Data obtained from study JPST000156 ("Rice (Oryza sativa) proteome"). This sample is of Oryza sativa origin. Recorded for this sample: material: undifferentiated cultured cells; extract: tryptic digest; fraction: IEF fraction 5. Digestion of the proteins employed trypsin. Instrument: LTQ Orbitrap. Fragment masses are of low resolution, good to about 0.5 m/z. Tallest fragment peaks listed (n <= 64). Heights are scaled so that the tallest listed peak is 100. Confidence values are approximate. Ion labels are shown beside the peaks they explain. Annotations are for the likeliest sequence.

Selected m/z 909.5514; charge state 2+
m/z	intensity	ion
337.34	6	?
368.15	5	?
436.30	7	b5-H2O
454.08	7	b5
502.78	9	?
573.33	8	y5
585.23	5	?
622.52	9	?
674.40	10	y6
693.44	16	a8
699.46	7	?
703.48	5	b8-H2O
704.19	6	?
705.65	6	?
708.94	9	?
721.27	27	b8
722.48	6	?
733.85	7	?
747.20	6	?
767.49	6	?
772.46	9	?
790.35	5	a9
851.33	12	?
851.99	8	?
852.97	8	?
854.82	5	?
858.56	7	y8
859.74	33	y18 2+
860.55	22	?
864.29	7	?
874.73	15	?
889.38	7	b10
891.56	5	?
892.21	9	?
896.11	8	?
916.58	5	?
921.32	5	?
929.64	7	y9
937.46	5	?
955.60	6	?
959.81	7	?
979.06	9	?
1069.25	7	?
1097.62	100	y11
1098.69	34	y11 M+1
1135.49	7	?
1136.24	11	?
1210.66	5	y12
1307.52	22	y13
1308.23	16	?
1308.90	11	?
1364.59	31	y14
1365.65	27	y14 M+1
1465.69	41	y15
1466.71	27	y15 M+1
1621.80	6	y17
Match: VPGVTGPIPAALATLTALR (prob. 0.99)
Modified residues: none
Calculated monoisotopic mass: 1817.0775 Da
Cleavages seen: 11 of 18
Observed mass: 1817.088 Da
Residues whose order the peaks leave open: G3-V4, P9-A10, L12-A13, L15-R19